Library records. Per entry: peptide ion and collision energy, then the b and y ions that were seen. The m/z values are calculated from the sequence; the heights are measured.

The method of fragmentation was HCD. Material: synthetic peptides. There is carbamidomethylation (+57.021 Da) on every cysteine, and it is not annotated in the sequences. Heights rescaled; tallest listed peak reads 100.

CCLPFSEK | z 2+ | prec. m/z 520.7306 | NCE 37
147.113 = 24 [y(1)]
276.155 = 9 [y(2)]
304.158 = 7 [y(5)++]
321.069 = 56 [b(2)]
363.187 = 51 [y(3)]
434.153 = 18 [b(3)]
510.256 = 21 [y(4)]
531.205 = 2 [b(4)]
607.309 = 100 [y(5)]
720.393 = 27 [y(6)]
880.423 = 7 [y(7)]

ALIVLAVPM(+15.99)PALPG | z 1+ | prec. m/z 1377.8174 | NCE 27
173.092 = 1 [y(2)]
298.213 = 5 [b(3)]
397.281 = 14 [b(4)]
454.266 = 20 [y(5)]
510.365 = 15 [b(5)]
581.402 = 70 [b(6)]
680.471 = 38 [b(7)]
698.354 = 100 [y(7)]
777.523 = 2 [b(8)]
797.423 = 6 [y(8)]
868.460 = 2 [y(9)]
924.559 = 2 [b(9)]
1092.649 = 2 [b(11)]
1205.733 = 5 [b(12)]

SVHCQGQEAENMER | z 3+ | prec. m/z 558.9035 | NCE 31
175.119 = 24 [y(1)]
187.108 = 4 [b(2)]
275.126 = 2 [y(4)++]
304.162 = 17 [y(2)]
306.632 = 2 [b(5)++]
324.167 = 17 [b(3)]
335.142 = 25 [b(6)++]
399.172 = 14 [b(7)++]
435.202 = 24 [y(3)]
463.693 = 19 [b(8)++]
484.197 = 15 [b(4)]
499.211 = 5 [b(9)++]
532.227 = 12 [y(9)++]
549.245 = 88 [y(4)]
612.256 = 28 [b(5)]
669.277 = 29 [b(6)]
678.288 = 100 [y(5)]
744.801 = 4 [y(12)++]
749.325 = 90 [y(6)]
797.336 = 35 [b(7)]
878.367 = 61 [y(7)]
926.378 = 20 [b(8)]
997.416 = 7 [b(9)]
1006.426 = 2 [y(8)]
1063.447 = 1 [y(9)]

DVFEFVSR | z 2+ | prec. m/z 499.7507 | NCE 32
175.119 = 7 [y(1)]
215.103 = 22 [b(2)]
262.151 = 9 [y(2)]
361.219 = 13 [y(3)]
362.171 = 3 [b(3)]
392.703 = 2 [y(6)++]
508.288 = 64 [y(4)]
637.330 = 54 [y(5)]
784.399 = 100 [y(6)]

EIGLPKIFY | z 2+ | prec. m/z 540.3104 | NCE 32
182.081 = 42 [y(1)]
243.134 = 9 [b(2)]
300.155 = 15 [b(3)]
329.150 = 17 [y(2)]
334.194 = 12 [y(5)++]
442.234 = 6 [y(3)]
570.329 = 6 [y(4)]
667.381 = 100 [y(5)]
751.471 = 5 [b(7)]
837.487 = 21 [y(7)]

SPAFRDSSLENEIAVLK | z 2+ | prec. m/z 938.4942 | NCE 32
147.113 = 32 [y(1)]
185.092 = 4 [b(2)]
256.129 = 6 [b(3)]
260.197 = 45 [y(2)]
359.265 = 20 [y(3)]
403.198 = 1 [b(4)]
430.302 = 23 [y(4)]
481.241 = 1 [b(9)++]
543.386 = 7 [y(5)]
545.762 = 11 [b(10)++]
559.299 = 6 [b(5)]
602.783 = 25 [b(11)++]
667.305 = 100 [b(12)++]
674.326 = 7 [b(6)]
723.847 = 20 [b(13)++]
759.365 = 15 [b(14)++]
761.358 = 4 [b(7)]
786.472 = 3 [y(7)]
808.899 = 1 [b(15)++]
848.390 = 6 [b(8)]
865.441 = 1 [b(16)++]
915.515 = 1 [y(8)]
961.474 = 11 [b(9)]
1090.516 = 21 [b(10)]
1204.559 = 8 [b(11)]
1333.602 = 39 [b(12)]
1446.686 = 8 [b(13)]
1517.723 = 17 [b(14)]
1616.792 = 13 [b(15)]
1729.875 = 4 [b(16)]

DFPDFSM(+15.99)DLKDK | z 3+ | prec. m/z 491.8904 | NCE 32
147.113 = 33 [y(1)]
252.163 = 16 [y(4)++]
262.140 = 33 [y(2)]
263.103 = 30 [b(2)]
360.155 = 20 [b(3)]
383.194 = 16 [y(6)++]
390.235 = 20 [y(3)]
426.710 = 13 [y(7)++]
500.244 = 27 [y(8)++]
503.319 = 24 [y(4)]
557.758 = 35 [y(9)++]
606.284 = 100 [y(10)++]
618.346 = 17 [y(5)]
765.381 = 10 [y(6)]
852.413 = 29 [y(7)]
999.482 = 23 [y(8)]
1114.509 = 23 [y(9)]

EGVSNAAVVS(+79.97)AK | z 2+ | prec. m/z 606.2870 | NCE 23
147.113 = 13 [y(1)]
187.071 = 36 [b(2)]
218.150 = 5 [y(2)]
286.140 = 26 [b(3)]
373.172 = 10 [b(4)]
385.148 = 58 [y(3)]
463.721 = 10 [y(9)++]
484.217 = 43 [y(4)]
487.215 = 7 [b(5)]
558.252 = 10 [b(6)]
583.285 = 65 [y(5)]
629.289 = 6 [b(7)]
654.322 = 78 [y(6)]
725.359 = 53 [y(7)]
728.357 = 12 [b(8)]
827.426 = 7 [b(9)]
839.402 = 35 [y(8)]
926.434 = 100 [y(9)]

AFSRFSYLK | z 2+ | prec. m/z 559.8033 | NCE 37
147.113 = 83 [y(1)]
219.113 = 11 [b(2)]
260.197 = 26 [y(2)]
306.145 = 3 [b(3)]
348.677 = 3 [b(6)++]
423.260 = 4 [y(3)]
450.751 = 1 [y(7)++]
462.246 = 18 [b(4)]
510.292 = 3 [y(4)]
524.285 = 5 [y(8)++]
609.314 = 5 [b(5)]
657.361 = 3 [y(5)]
696.346 = 55 [b(6)]
859.410 = 100 [b(7)]
900.494 = 17 [y(7)]
972.494 = 21 [b(8)]
1047.562 = 4 [y(8)]

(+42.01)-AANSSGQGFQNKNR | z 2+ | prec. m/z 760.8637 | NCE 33
175.119 = 28 [y(1)]
185.092 = 37 [b(2)]
289.162 = 44 [y(2)]
299.135 = 29 [b(3)]
386.167 = 25 [b(4)]
417.257 = 28 [y(3)]
432.228 = 9 [y(7)++]
473.199 = 5 [b(5)]
496.257 = 8 [y(8)++]
524.768 = 19 [y(9)++]
531.300 = 36 [y(4)]
568.284 = 25 [y(10)++]
611.800 = 46 [y(11)++]
659.358 = 38 [y(5)]
668.821 = 17 [y(12)++]
704.340 = 8 [y(13)++]
715.301 = 7 [b(8)]
806.427 = 22 [y(6)]
863.448 = 100 [y(7)]
991.507 = 19 [y(8)]
1048.528 = 60 [y(9)]
1135.560 = 49 [y(10)]
1222.592 = 28 [y(11)]